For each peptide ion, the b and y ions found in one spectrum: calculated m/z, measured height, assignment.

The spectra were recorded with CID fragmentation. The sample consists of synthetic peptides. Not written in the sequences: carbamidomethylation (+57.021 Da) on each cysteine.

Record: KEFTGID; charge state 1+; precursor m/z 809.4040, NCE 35
```
[258.145] 60 <b2>
[405.198] 100 <y4>
[506.261] 90 <b4>
[552.266] 70 <y5>
[563.282] 100 <b5>
[676.366] 1000 <b6>
[681.309] 40 <y6>
```

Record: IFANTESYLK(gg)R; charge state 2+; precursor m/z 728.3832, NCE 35
```
[261.160] 270 <b2>
[332.197] 120 <b3>
[417.257] 410 <y2>
[446.240] 110 <b4>
[455.243] 10 <y6^2+>
[505.767] 90 <y7^2+>
[530.341] 470 <y3>
[547.287] 100 <b5>
[562.788] 140 <y8^2+>
[598.307] 920 <y9^2+>
[641.327] 70 <b10^2+>
[671.841] 920 <y10^2+>
[676.330] 180 <b6>
[693.404] 400 <y4>
[763.362] 20 <b7>
[780.436] 1000 <y5>
[909.479] 770 <y6>
[926.425] 60 <b8>
[1010.527] 470 <y7>
[1039.510] 80 <b9>
[1124.569] 370 <y8>
[1195.607] 510 <y9>
[1281.647] 220 <b10>
[1342.675] 10 <y10>
```

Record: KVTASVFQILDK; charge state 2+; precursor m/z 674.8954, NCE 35
```
[228.171] 50 <b2>
[262.140] 90 <y2>
[293.682] 10 <b6^2+>
[329.218] 20 <b3>
[375.224] 90 <y3>
[382.221] 20 <y6^2+>
[400.255] 50 <b4>
[431.755] 10 <y7^2+>
[487.287] 50 <b5>
[488.308] 120 <y4>
[544.329] 10 <b10^2+>
[586.356] 130 <b6>
[601.843] 40 <b11^2+>
[610.848] 20 <y11^2+>
[616.366] 110 <y5>
[733.424] 300 <b7>
[763.435] 290 <y6>
[861.483] 100 <b8>
[862.503] 180 <y7>
[949.535] 320 <y8>
[974.567] 220 <b9>
[1020.572] 220 <y9>
[1087.651] 210 <b10>
[1121.620] 1000 <y10>
[1202.678] 190 <b11>
[1220.688] 460 <y11>
```

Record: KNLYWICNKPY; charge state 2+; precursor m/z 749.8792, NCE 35
```
[243.145] 40 <b2>
[279.134] 10 <y2>
[356.229] 60 <b3>
[407.229] 190 <y3>
[489.747] 20 <b7^2+>
[490.737] 10 <y7^2+>
[519.293] 130 <b4>
[521.272] 120 <y4>
[546.768] 20 <b8^2+>
[572.268] 20 <y8^2+>
[610.816] 10 <b9^2+>
[628.810] 20 <y9^2+>
[659.342] 10 <b10^2+>
[681.302] 470 <y5>
[685.832] 70 <y10^2+>
[705.372] 220 <b5>
[794.387] 570 <y6>
[818.456] 180 <b6>
[978.487] 90 <b7>
[980.466] 1000 <y7>
[1092.530] 200 <b8>
[1143.529] 570 <y8>
[1256.613] 330 <y9>
[1370.656] 550 <y10>
```

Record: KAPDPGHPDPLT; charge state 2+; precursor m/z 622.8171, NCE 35
```
[200.139] 30 <b2>
[283.650] 50 <b6^2+>
[330.202] 190 <y3>
[412.219] 660 <b4>
[417.211] 10 <y8^2+>
[458.220] 40 <b9^2+>
[506.746] 20 <b10^2+>
[523.251] 260 <y10^2+>
[542.282] 210 <y5>
[558.770] 80 <y11^2+>
[563.288] 530 <b11^2+>
[566.293] 20 <b6>
[703.352] 270 <b7>
[833.415] 1000 <y8>
[915.432] 440 <b9>
[948.442] 10 <y9>
[1045.495] 190 <y10>
[1116.532] 80 <y11>
```

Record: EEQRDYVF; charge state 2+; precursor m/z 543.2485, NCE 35
```
[166.086] 420 <y1>
[259.092] 30 <b2>
[265.155] 260 <y2>
[329.643] 30 <b5^2+>
[350.177] 20 <y5^2+>
[387.151] 80 <b3>
[411.175] 150 <b6^2+>
[414.206] 30 <y6^2+>
[428.218] 70 <y3>
[460.709] 1000 <b7^2+>
[478.727] 30 <y7^2+>
[658.279] 80 <b5>
[699.346] 50 <y5>
[821.342] 350 <b6>
[827.405] 70 <y6>
[920.411] 940 <b7>
```

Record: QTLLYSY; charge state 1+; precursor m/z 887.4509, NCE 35
```
[343.198] 130 <b3>
[432.177] 220 <y3>
[456.282] 490 <b4>
[545.261] 230 <y4>
[619.345] 1000 <b5>
[658.345] 220 <y5>
[706.377] 760 <b6>
[759.392] 10 <y6>
```

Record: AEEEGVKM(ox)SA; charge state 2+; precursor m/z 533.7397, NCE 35
```
[177.087] 80 <y2>
[201.087] 230 <b2>
[324.122] 110 <y3>
[330.130] 120 <b3>
[369.179] 40 <y7^2+>
[433.700] 240 <y8^2+>
[445.700] 120 <b8^2+>
[452.217] 1000 <y4>
[459.172] 220 <b4>
[489.216] 580 <b9^2+>
[498.221] 190 <y9^2+>
[516.194] 330 <b5>
[551.286] 120 <y5>
[608.307] 410 <y6>
[615.262] 520 <b6>
[737.350] 250 <y7>
[743.357] 80 <b7>
[866.392] 310 <y8>
[890.392] 260 <b8>
[977.424] 10 <b9>
```

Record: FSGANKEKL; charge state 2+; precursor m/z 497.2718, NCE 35
```
[235.108] 436 <b2>
[260.197] 242 <y2>
[292.129] 65 <b3>
[363.166] 97 <b4>
[367.677] 16 <b7^2+>
[380.222] 807 <y7^2+>
[389.239] 81 <y3>
[423.738] 823 <y8^2+>
[431.725] 1000 <b8^2+>
[477.209] 65 <b5>
[517.334] 81 <y4>
[605.304] 81 <b6>
[631.377] 306 <y5>
[702.414] 81 <y6>
[734.347] 419 <b7>
[759.436] 839 <y7>
[846.468] 177 <y8>
[862.442] 145 <b8>
```

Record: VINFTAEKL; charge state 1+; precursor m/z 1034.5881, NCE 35
```
[327.203] 120 <b3>
[389.239] 60 <y3>
[460.277] 160 <y4>
[474.271] 130 <b4>
[561.324] 220 <y5>
[575.319] 150 <b5>
[646.356] 420 <b6>
[708.393] 170 <y6>
[775.398] 1000 <b7>
[822.436] 450 <y7>
[903.493] 410 <b8>
[935.520] 50 <y8>
```

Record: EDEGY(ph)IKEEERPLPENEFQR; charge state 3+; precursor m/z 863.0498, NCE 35
```
[411.691] 76 <y6^2+>
[450.246] 151 <y3>
[460.217] 94 <y7^2+>
[565.285] 76 <y9^2+>
[579.289] 38 <y4>
[643.336] 377 <y10^2+>
[674.171] 57 <b5>
[693.331] 170 <y5>
[707.857] 1000 <y11^2+>
[729.793] 38 <b11^2+>
[772.379] 377 <y12^2+>
[787.255] 19 <b6>
[822.374] 57 <y6>
[834.861] 76 <b13^2+>
[836.900] 623 <y13^2+>
[883.388] 38 <b14^2+>
[900.947] 642 <y14^2+>
[919.427] 510 <y7>
[947.909] 19 <b15^2+>
[957.489] 547 <y15^2+>
[1004.930] 19 <b16^2+>
[1032.511] 19 <y8>
[1044.392] 19 <b8>
[1069.452] 57 <b17^2+>
[1079.004] 57 <y16^2+>
[1107.515] 189 <y17^2+>
[1129.564] 359 <y9>
[1172.036] 57 <y18^2+>
[1173.435] 76 <b9>
[1207.015] 19 <b19^2+>
[1285.665] 38 <y10>
```